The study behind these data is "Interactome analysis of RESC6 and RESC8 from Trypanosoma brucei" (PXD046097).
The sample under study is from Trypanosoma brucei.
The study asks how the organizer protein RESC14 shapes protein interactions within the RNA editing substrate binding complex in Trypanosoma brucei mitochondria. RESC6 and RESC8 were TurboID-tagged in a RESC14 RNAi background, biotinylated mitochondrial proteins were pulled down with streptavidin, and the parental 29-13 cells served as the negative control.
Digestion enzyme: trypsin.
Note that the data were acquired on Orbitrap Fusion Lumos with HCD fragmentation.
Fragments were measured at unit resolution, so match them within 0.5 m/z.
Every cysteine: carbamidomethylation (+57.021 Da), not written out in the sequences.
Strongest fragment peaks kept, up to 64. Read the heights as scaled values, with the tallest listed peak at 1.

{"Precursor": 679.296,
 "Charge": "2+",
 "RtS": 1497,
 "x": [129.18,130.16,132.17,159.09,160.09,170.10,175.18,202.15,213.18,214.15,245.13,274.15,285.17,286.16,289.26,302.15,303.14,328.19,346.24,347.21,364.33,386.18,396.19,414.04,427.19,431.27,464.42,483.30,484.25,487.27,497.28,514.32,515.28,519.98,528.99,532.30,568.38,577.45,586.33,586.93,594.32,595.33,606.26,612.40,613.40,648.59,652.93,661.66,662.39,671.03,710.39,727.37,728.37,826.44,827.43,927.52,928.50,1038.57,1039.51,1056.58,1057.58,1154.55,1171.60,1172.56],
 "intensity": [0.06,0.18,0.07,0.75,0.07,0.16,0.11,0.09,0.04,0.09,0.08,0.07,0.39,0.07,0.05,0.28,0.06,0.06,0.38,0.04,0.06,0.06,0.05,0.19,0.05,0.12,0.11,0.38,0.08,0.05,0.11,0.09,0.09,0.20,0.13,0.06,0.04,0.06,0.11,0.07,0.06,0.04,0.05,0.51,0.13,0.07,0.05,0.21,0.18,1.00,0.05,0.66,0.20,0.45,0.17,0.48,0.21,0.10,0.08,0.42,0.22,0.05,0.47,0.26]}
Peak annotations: y6+ (727.37); y5+ (612.40); y8+ (927.52); y10+ (1171.60); y7+ (826.44); y9+ (1056.58); y3+ (346.24); y4+ (483.30); b2+ (302.15); y10+ M+1 (1172.56); y9+ M+1 (1057.58); y8+ M+1 (928.50); y9-H2O++ (519.98); y7++ (414.04); y7+ M+1 (827.43); y5+ M+1 (613.40); y9++ (528.99); b3+ (431.27); y10++ (586.33); y1+ (175.18); y8++ (464.42); y9-H2O+ (1038.57); b4-NH3+ (515.28); b4-H2O+ (514.32); y4+ M+1 (484.25); a2+ (274.15); y5-H2O+ (594.32); y6++ (364.33); y3-H2O+ (328.19); y10-H2O++ (577.45); b4+ (532.30); y10-NH3+ (1154.55); y6-NH3+ (710.39); y2+ (289.26)
Interpretation: WDETVDEHGNR, 0.99
PTMs: none | Bonds covered: 10 of 10 | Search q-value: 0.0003 | Order taken from the database: none